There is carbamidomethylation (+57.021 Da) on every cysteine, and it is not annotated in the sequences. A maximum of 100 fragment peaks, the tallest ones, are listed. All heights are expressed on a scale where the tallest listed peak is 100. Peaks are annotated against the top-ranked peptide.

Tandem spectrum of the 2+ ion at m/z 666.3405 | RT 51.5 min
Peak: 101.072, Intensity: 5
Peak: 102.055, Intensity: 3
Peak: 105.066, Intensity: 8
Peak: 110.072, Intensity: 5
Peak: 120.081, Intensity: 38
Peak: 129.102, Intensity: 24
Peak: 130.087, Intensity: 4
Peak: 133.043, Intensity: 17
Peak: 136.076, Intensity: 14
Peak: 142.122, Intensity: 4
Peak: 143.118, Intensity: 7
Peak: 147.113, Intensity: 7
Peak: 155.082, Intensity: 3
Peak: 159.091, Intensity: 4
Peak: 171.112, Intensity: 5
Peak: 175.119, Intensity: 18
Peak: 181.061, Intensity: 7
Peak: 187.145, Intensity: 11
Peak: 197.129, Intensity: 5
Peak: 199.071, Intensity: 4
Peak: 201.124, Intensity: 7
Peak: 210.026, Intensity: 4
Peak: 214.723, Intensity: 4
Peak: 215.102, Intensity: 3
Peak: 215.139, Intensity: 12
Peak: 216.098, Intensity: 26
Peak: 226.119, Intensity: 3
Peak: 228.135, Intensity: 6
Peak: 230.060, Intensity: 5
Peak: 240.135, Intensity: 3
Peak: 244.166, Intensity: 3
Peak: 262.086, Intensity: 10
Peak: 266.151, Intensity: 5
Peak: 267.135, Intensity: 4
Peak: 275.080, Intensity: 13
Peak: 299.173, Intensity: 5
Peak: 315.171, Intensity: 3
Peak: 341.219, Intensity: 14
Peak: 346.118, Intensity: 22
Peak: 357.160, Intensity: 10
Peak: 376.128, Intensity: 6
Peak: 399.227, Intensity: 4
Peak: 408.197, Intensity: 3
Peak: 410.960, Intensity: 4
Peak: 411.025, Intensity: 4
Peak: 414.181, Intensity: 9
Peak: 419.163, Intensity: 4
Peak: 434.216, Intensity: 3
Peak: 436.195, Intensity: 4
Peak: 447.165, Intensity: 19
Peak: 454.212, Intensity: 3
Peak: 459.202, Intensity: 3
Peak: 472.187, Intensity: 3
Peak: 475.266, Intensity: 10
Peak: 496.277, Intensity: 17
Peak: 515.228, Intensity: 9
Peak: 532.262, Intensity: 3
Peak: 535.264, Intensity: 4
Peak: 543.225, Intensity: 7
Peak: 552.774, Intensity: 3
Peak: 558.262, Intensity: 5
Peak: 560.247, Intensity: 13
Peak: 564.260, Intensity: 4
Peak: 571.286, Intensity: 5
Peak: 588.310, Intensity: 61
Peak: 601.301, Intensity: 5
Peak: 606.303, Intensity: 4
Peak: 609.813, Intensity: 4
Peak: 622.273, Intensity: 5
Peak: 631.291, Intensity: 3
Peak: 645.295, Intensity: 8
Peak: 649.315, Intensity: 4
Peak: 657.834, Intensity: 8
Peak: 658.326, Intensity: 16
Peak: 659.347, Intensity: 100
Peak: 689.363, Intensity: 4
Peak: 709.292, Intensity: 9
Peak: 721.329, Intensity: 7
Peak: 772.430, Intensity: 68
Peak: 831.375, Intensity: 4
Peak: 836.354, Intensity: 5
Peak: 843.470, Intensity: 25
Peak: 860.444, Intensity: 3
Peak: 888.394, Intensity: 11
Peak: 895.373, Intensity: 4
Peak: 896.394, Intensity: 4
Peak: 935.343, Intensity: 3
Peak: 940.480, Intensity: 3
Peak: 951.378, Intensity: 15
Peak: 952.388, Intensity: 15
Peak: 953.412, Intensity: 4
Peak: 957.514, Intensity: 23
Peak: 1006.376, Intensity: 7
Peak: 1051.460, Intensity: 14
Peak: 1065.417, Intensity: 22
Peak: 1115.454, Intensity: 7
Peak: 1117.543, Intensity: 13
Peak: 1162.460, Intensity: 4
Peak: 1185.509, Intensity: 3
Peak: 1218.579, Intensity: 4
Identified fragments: 175.12 = y(1), 588.31 = y(6), 659.35 = y(7), 772.43 = y(8), 843.47 = y(9), 957.51 = y(10), 1117.54 = y(11), 1218.58 = y(12), 215.14 = b(2), 560.25 = b(5), 571.29 = y(6)-NH3, 940.48 = y(10)-NH3, 197.13 = b(2)-H2O, 357.16 = b(3)-H2O, 472.19 = b(4)-NH3, 543.23 = b(5)-NH3, 187.15 = a(2), 216.10 = internal AGS, 299.17 = internal NAI, 346.12 = internal CNA, 376.13 = internal TCN, 447.17 = internal TCNA, 459.20 = internal CNAI, 133.04 = immonium C(cam)
Match: ITCNAIAPTAGSR
Assignment confidence: very high, 99%
Close rivals: none
PTMs: only the fixed ones; Formula: C54H94N18O19S; Precursor mass error: +0.1 ppm; Intensity explained: 48%; Backbone bonds with an ion: 8 of 12; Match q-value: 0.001; From protein: Peroxisomal multifunctional enzyme type 2 (DPMN_113046, A0A9D4KHP8); Protein positions: 187-199; Observed mass: 1330.666 Da; Order taken from the database: P8-S12

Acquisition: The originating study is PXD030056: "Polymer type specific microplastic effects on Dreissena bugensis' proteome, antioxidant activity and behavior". Source organism: Dreissena rostriformis bugensis. Conditions of this sample: material: digestive gland. The digest was prepared with trypsin. Spectra from Q Exactive HF-X.